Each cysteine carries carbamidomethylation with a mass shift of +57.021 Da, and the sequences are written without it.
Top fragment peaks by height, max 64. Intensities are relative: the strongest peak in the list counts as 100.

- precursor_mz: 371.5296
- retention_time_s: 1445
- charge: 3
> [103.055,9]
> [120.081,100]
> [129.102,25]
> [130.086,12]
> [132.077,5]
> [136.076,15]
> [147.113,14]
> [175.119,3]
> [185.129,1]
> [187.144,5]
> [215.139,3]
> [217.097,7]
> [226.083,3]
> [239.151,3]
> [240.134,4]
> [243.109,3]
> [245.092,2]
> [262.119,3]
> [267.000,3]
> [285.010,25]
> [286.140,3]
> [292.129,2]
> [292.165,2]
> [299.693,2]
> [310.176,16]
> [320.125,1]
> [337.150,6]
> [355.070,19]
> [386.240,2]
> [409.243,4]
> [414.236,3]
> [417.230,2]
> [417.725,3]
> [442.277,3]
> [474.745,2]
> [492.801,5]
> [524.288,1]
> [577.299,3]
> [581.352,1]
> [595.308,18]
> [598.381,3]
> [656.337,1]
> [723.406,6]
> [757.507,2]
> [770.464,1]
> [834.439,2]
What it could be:
- FNQKGEVYK, 99%
Modifications: none
Precursor mass error: +0.7 ppm
Cleavages seen: 6 of 8
Source protein: Lipoamide acyltransferase component of branched-chain alpha-keto acid dehydrogenase complex, mitochondrial (DBT, P11182)
Position in protein: 432-440
Species: Homo sapiens
Residues whose order the peaks leave open: F1-N2, G5-E6
Peak assignments: y1 (147.113) | y2 (310.176) | y3 (409.243) | y5 (595.308) | y6 (723.406) | b2 (262.119) | y1-18 (129.102) | y1-17 (130.086) | y2-18 (292.165) | y5-18 (577.299) | y7-17 (834.439) | y7-18^2 (417.230) | y7-17^2 (417.725) | y8-17^2 (474.745) | b2-17 (245.092) | int. NQ (243.109) | int. GEV (286.140) | int. KGEV (414.236) | imm(F) (120.081) | imm(Y) (136.076)

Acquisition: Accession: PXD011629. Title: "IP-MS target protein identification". Recorded for this sample: material: SDS-PAGE gel band of immunoprecipitate; treatment: immunoprecipitation with monoclonal antibody; extract: antibody pull-down, in-gel digest. Digested with trypsin. Tandem mass spectra were obtained by HCD.